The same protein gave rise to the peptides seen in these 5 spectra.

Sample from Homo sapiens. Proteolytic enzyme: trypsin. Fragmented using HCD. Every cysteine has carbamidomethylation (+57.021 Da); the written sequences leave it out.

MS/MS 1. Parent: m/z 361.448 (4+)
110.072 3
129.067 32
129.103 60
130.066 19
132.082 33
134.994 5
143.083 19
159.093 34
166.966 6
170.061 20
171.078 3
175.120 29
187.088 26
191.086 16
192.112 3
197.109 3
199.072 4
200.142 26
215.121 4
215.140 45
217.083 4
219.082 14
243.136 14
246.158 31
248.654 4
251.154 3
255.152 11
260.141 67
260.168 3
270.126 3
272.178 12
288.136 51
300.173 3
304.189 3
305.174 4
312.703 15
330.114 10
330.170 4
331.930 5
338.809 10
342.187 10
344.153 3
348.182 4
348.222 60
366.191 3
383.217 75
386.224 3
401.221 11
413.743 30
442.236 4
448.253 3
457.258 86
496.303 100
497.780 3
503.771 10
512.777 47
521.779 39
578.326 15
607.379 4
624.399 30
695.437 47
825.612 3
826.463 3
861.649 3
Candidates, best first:
  TWLESMAKIHAR: 99%
Peak labels: {"175.120": "y1", "246.158": "y2", "383.217": "y3", "192.112": "y3^2", "496.303": "y4", "248.654": "y4^2", "624.399": "y5", "312.703": "y5^2", "695.437": "y6", "348.222": "y6^2", "413.743": "y7^2", "457.258": "y8^2", "305.174": "y8^3", "521.779": "y9^2", "578.326": "y10^2", "288.136": "b2", "401.221": "b3", "366.191": "y3-NH3", "304.189": "y5-NH3^2", "448.253": "y8-H2O^2", "512.777": "y9-H2O^2", "270.126": "b2-H2O", "260.141": "a2", "191.086": "int SM-CO", "199.072": "int ES-H2O", "200.142": "int AK", "215.140": "int LE-CO", "217.083": "int ES", "219.082": "int SM", "243.136": "int LE", "251.154": "int IH", "272.178": "int WL-CO", "300.173": "int WL", "330.170": "int LES", "110.072": "H immonium", "159.093": "W immonium"}

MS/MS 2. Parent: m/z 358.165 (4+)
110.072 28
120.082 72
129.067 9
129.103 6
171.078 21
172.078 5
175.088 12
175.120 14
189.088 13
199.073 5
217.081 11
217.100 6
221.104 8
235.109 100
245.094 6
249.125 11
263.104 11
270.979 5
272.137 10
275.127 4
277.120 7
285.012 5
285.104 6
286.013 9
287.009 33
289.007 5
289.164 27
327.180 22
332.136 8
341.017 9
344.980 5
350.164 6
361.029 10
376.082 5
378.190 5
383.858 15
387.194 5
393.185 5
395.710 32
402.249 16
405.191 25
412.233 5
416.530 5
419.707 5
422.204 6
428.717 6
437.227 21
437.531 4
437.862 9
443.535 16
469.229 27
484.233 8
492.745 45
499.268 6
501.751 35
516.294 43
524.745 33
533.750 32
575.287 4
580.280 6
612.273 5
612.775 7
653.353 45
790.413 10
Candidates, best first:
  TDFEM(ox)HHNINR: 99%
Peak labels: {"175.120": "y1", "289.164": "y2", "402.249": "y3", "516.294": "y4", "653.353": "y5", "327.180": "y5^2", "790.413": "y6", "395.710": "y6^2", "469.229": "y7^2", "533.750": "y8^2", "405.191": "y9^3", "443.535": "y10^3", "217.081": "b2", "272.137": "y2-NH3", "499.268": "y4-NH3", "387.194": "y6-NH3^2", "437.227": "y7-CH4SO^2", "501.751": "y8-CH4SO^2", "524.745": "y8-H2O^2", "199.073": "b2-H2O", "189.088": "a2", "235.109": "int DF-CO", "249.125": "int FE-CO", "263.104": "int DF", "275.127": "int HH", "277.120": "int FE", "285.104": "int M(ox)H", "110.072": "H immonium", "120.082": "F immonium"}

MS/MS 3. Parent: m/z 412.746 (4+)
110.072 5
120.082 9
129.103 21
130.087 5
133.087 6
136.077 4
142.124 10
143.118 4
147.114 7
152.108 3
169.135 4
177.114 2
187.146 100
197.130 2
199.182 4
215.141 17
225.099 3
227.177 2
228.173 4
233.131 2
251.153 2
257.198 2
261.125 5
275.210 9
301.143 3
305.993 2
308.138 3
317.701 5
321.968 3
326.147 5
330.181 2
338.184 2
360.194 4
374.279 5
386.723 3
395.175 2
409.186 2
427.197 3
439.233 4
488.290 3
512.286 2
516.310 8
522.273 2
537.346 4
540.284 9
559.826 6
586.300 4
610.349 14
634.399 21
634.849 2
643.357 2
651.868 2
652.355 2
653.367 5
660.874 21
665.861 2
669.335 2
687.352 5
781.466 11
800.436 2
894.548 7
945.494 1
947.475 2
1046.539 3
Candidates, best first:
  TILTTSHLFPYVKK: 99%
Peak labels: {"147.114": "y1", "275.210": "y2", "374.279": "y3", "537.346": "y4", "634.399": "y5", "317.701": "y5^2", "781.466": "y6", "894.548": "y7", "516.310": "y8^2", "559.826": "y9^2", "610.349": "y10^2", "660.874": "y11^2", "215.141": "b2", "129.103": "y1-H2O", "130.087": "y1-NH3", "257.198": "y2-H2O", "651.868": "y11-H2O^2", "652.355": "y11-NH3^2", "197.130": "b2-H2O", "187.146": "a2", "199.182": "int IL-CO", "225.099": "int SH", "227.177": "int IL", "228.173": "int VK", "233.131": "int PY-CO", "251.153": "int HL", "261.125": "int PY", "308.138": "int TSH-H2O", "326.147": "int TSH", "338.184": "int SHL", "360.194": "int PYV", "427.197": "int TTSH", "439.233": "int TSHL", "488.290": "int PYVK", "110.072": "H immonium", "120.082": "F immonium", "136.077": "Y immonium"}

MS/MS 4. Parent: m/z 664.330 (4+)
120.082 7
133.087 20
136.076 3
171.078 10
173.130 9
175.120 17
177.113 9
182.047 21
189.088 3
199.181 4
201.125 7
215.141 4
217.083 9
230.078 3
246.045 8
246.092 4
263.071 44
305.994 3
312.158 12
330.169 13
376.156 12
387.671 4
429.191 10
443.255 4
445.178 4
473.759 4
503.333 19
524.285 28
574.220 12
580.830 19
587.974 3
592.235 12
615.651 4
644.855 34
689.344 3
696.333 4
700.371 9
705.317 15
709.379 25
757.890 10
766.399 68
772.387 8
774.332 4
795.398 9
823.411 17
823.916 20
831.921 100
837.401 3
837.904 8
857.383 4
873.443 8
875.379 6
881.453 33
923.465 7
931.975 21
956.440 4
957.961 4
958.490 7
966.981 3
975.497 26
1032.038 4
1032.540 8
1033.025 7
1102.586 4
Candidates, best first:
  DM(ox)LSELSTVMNEQITGRDDLSKR: 99%
Peak labels: {"175.120": "y1", "503.333": "y4", "473.759": "y8^2", "524.285": "y9^2", "580.830": "y10^2", "644.855": "y11^2", "709.379": "y12^2", "766.399": "y13^2", "831.921": "y14^2", "881.453": "y15^2", "587.974": "y15^3", "931.975": "y16^2", "975.497": "y17^2", "1032.038": "y18^2", "263.071": "b2", "376.156": "b3", "592.235": "b5", "705.317": "b6", "700.371": "y12-H2O^2", "757.890": "y13-NH3^2", "823.411": "y14-NH3^2", "923.465": "y16-NH3^2", "966.981": "y17-NH3^2", "312.158": "b3-CH4SO", "445.178": "b4-H2O", "574.220": "b5-H2O", "774.332": "b7-H2O", "875.379": "b8-H2O", "171.078": "int ST-H2O", "173.130": "int LS-CO", "189.088": "int ST", "201.125": "int LS", "215.141": "int IT", "217.083": "int SE", "246.092": "int MN", "330.169": "int LSE", "443.255": "int LSEL", "823.916": "y14-NH3^2+i", "1032.540": "y18^2+i"}

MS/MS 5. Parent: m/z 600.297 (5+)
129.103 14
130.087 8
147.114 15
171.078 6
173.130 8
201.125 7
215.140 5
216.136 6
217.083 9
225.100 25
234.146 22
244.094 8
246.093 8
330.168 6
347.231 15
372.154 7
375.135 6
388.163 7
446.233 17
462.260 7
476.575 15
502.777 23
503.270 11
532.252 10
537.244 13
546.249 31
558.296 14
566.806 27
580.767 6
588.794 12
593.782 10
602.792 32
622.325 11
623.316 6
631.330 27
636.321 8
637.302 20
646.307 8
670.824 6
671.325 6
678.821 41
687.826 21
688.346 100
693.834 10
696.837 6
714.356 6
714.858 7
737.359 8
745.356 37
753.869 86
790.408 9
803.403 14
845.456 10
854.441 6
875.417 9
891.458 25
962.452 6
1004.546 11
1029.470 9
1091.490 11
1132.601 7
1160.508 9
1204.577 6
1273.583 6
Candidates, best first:
  SHYKDMLSELSTVMNEQITGRDDLSK: 99%
Peak labels: {"147.114": "y1", "234.146": "y2", "347.231": "y3", "462.260": "y4", "790.408": "y7", "891.458": "y8", "446.233": "y8^2", "1004.546": "y9", "502.777": "y9^2", "1132.601": "y10", "566.806": "y10^2", "631.330": "y11^2", "688.346": "y12^2", "753.869": "y13^2", "803.403": "y14^2", "636.321": "y17^3", "225.100": "b2", "388.163": "b3", "875.417": "b7", "962.452": "b8", "1091.490": "b9", "546.249": "b9^2", "1204.577": "b10", "602.792": "b10^2", "646.307": "b11^2", "696.837": "b12^2", "129.103": "y1-H2O", "130.087": "y1-NH3", "216.136": "y2-H2O", "558.296": "y10-NH3^2", "622.325": "y11-H2O^2", "745.356": "y13-NH3^2", "537.244": "b9-H2O^2", "593.782": "b10-H2O^2", "637.302": "b11-H2O^2", "687.826": "b12-H2O^2", "737.359": "b13-H2O^2", "173.130": "int LS-CO", "201.125": "int LS", "215.140": "int IT", "217.083": "int SE", "244.094": "int NE", "246.093": "int MN", "330.168": "int LSE", "372.154": "int NEQ", "375.135": "int MNE"}

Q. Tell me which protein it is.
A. Dedicator of cytokinesis protein 10 (DOCK10, Q96BY6).